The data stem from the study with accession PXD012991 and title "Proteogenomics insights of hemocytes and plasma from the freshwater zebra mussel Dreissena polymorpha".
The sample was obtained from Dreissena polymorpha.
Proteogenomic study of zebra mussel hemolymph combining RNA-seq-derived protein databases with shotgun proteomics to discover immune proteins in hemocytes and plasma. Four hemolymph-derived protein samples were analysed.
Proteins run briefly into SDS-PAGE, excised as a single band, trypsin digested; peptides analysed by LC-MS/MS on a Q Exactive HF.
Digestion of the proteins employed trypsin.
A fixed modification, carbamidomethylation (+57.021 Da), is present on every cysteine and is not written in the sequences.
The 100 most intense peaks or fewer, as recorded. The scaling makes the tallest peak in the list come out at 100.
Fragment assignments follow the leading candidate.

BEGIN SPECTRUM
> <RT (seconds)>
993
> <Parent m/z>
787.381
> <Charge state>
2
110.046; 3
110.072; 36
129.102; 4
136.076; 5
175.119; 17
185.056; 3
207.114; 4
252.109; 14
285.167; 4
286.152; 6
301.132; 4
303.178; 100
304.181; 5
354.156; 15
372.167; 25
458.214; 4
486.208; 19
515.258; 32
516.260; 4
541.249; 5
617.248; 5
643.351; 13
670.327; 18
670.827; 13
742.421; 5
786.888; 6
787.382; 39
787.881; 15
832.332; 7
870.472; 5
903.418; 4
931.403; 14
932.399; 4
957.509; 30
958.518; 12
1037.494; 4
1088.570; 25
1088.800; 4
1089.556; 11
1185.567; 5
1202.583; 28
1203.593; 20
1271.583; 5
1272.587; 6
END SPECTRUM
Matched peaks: 175.119 y1+ +R, 303.178 y2+ +Q, 515.258 y4+ +PD, 643.351 y5+ +K, 742.421 y6+ +V, 870.472 y7+ +Q, 957.509 y8+ +S, 1202.583 y10+ +NM, 670.327 y11++ +H, 372.167 b3+ +AYH, 486.208 b4+ +N, 617.248 b5+ +M, 832.332 b7+ +SQ, 931.403 b8+ +V, 1271.583 b11+ +KPD, 285.167 y2-H2O+, 286.152 y2-NH3+, 1185.567 y10-NH3+, 354.156 b3-H2O+, 207.114 a2+, 458.214 a4+, 903.418 a8+, 787.382 p++, 252.109 internal HN, 110.072 imm. H, 136.076 imm. Y, 304.181 y2+ isotope, 516.260 y4+ isotope, 670.827 y11++ isotope, 787.881 p++ isotope, 932.399 b8+ isotope, 958.518 y8+ isotope, 1203.593 y10+ isotope, 1272.587 b11+ isotope
Leading candidate: AYHNMSQVKPDQR (very strong)
Chemical formula: C66H104N22O21S; Theoretical neutral mass: 1572.7467 Da; Share of listed intensity explained: 88%; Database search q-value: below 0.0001; Organism: Dreissena polymorpha; Observed mass: 1572.747 Da; Residues whose order the peaks leave open: A1-Y2, P10-D11